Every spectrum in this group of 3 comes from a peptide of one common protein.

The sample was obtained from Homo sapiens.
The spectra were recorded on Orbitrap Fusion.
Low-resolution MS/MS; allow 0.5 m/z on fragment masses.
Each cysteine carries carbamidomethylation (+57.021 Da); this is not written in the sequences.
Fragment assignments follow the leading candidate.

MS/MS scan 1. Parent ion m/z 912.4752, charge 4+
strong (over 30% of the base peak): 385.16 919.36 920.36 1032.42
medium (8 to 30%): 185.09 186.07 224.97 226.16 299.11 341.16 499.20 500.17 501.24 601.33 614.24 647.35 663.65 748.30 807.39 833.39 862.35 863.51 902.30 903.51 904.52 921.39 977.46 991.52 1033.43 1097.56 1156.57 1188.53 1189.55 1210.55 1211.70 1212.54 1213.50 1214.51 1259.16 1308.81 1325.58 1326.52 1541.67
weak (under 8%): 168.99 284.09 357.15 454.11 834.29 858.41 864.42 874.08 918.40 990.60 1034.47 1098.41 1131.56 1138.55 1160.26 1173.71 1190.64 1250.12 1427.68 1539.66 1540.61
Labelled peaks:
168.99 → b(2)-NH3
185.09 → y(1)
299.11 → b(3)
385.16 → y(3)
499.20 → b(5)
500.17 → y(4)
601.33 → y(5)
748.30 → y(6)
862.35 → y(7)
863.51 → y(7)+i
902.30 → y(8)-NH3
919.36 → y(8)
920.36 → y(8)+i
1032.42 → y(9)
1033.43 → y(9)+i
1097.56 → b(10)
1098.41 → b(10)+i
1131.56 → y(10)
1138.55 → b(21)²⁺
1173.71 → b(22)²⁺
1188.53 → y(11)
1189.55 → y(11)+i
1212.54 → b(11)
1259.16 → b(24)²⁺
1325.58 → b(12)
1539.66 → b(14)
1540.61 → b(14)+i
First choice: ANLEAFTVDK[+8.0142]DITLTNDK[+8.0142]PATAIGVIGNFTDAER[+10.0083], very strong, 99%

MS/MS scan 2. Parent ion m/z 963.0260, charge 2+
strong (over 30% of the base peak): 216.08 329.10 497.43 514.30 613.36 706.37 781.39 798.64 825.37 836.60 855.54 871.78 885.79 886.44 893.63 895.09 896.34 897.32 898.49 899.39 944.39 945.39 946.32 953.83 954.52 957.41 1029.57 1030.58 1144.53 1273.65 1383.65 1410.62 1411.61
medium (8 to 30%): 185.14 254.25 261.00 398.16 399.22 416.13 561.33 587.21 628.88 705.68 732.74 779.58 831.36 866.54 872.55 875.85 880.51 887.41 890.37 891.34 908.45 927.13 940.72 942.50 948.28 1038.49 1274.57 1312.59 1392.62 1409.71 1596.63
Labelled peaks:
216.08 → b(2)
254.25 → y(2)
329.10 → b(3)
398.16 → b(4)-H2O
416.13 → b(4)
514.30 → y(4)
613.36 → y(5)
706.37 → b(12)²⁺ or y(11)²⁺
779.58 → y(6)
781.39 → b(7)
836.60 → b(14)²⁺
855.54 → y(14)²⁺
893.63 → y(7)
896.34 → b(8)
953.83 → precursor-H2O²⁺
1029.57 → y(8)
1030.58 → y(8)+i
1144.53 → y(9)
1273.65 → y(10)
1274.57 → y(10)+i
1312.59 → b(11)
1392.62 → y(11)-H2O
1410.62 → y(11)
1411.61 → b(12)
1596.63 → y(13)
First choice: TNLSVHEDK[+8.0142]NR[+10.0083]VPYVK[+8.0142], very strong, 99%

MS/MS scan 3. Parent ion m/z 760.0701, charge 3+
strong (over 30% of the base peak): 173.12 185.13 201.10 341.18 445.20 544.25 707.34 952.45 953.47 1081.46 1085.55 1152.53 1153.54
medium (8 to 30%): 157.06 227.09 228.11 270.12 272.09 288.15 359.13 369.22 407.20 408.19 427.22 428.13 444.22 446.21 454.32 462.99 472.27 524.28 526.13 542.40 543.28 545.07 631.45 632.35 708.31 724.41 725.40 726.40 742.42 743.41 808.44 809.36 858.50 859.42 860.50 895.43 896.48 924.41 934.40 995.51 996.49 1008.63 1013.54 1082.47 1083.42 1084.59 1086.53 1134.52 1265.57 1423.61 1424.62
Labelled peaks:
173.12 → a(2)
185.13 → y(1)
201.10 → b(2)
270.12 → b(3)-H2O
288.15 → b(3)
341.18 → b(4)-H2O
359.13 → b(4)
427.22 → y(3)-H2O
444.22 → a(5)
445.20 → y(3)
446.21 → y(3)+i
454.32 → b(5)-H2O
472.27 → b(5)
544.25 → y(4)
545.07 → y(4)+i
707.34 → y(5)
708.31 → y(5)+i
724.41 → b(8)-H2O
725.40 → b(8)-NH3
742.42 → b(8)
808.44 → y(6)
809.36 → y(6)+i
895.43 → y(7)
896.48 → y(7)+i
924.41 → b(10)-H2O
934.40 → y(8)-H2O
952.45 → y(8)
953.47 → y(8)+i
995.51 → b(11)-H2O
996.49 → y(19)²⁺ or b(11)-NH3
1013.54 → b(11)
1081.46 → y(9)
1082.47 → y(9)+i
1134.52 → y(10)-H2O
1152.53 → y(10)
1153.54 → y(10)+i
1265.57 → y(11)
1423.61 → y(13)
1424.62 → y(13)+i
First choice: SLSALGNVISALAEGSTYVPYR[+10.0083], very strong, 99%

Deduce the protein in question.
Kinesin-1 heavy chain (KIF5B, P33176).

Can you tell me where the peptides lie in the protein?
TNLSVHEDKNRVPYVK (151-166), SLSALGNVISALAEGSTYVPYR (257-278), ANLEAFTVDKDITLTNDKPATAIGVIGNFTDAER (385-418).

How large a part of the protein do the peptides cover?
Sequence coverage is 7% (72 of 963 residues).